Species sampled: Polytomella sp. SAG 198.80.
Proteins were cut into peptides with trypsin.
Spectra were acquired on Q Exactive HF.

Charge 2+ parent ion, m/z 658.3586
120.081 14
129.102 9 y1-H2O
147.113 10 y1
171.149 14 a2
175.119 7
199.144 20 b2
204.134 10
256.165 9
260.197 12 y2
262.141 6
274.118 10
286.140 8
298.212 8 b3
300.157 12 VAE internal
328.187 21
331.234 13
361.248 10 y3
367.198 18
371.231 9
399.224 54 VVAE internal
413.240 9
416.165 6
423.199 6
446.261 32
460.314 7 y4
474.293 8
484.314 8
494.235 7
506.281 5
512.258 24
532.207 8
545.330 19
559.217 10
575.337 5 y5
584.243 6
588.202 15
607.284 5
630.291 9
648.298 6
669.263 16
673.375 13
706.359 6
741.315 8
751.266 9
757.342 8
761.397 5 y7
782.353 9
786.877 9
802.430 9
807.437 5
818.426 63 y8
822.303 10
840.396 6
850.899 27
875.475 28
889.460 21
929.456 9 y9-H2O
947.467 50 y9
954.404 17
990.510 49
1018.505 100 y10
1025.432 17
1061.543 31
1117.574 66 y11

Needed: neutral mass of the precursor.
The calculation (m/z − 1.00728) × 2 returns 1314.703 Da.

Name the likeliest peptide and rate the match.
VVVAEGGEDVTIK
Probability: 0.99

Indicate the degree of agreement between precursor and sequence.
From the calculated m/z, 658.3588, an error of -0.3 ppm follows.

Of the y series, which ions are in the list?
y1, y2, y3, y4, y5, y7, y8, y9, y10 and y11.

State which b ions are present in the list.
b2 and b3.

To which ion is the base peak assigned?
Identity of m/z 1018.505: y10 - the last 10 residues (AEGGEDVTIK), charge 1+.